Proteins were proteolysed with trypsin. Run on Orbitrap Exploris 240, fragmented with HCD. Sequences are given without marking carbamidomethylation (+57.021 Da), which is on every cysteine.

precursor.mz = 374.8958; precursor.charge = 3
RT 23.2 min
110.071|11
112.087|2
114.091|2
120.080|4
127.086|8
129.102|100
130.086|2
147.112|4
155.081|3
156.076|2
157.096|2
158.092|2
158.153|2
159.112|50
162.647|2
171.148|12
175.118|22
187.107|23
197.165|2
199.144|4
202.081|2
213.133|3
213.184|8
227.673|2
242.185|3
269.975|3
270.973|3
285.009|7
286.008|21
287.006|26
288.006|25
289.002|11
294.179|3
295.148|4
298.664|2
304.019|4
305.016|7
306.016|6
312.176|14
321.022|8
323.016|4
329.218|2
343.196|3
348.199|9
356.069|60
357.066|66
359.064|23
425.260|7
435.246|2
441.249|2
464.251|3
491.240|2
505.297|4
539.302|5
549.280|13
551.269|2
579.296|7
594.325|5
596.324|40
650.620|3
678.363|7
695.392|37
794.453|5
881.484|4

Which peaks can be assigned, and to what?
175.118 y1
312.176 y2
425.260 y3
213.133 y3++
539.302 y4
596.324 y5
298.664 y5++
695.392 y6
348.199 y6++
794.453 y7
881.484 y8
441.249 y8++
505.297 y9++
242.185 b2
329.218 b3
158.092 y1-NH3
295.148 y2-NH3
579.296 y5-NH3
678.363 y6-NH3
343.196 internal SVVG
110.071 immonium H
112.087 immonium R-NH3

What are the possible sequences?
  LKSVVGNLHR [0.99]

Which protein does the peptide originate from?
28S rRNA (cytosine(4447)-C(5))-methyltransferase (NOP2, P46087), residues 422 to 431.

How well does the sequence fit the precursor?
theoretical_mz=374.8963; error=-1.2 ppm.

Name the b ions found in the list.
b2 and b3.

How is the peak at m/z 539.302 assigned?
The peak at m/z 539.302 comes from y4, that is, the last 4 residues (NLHR), charge 1+.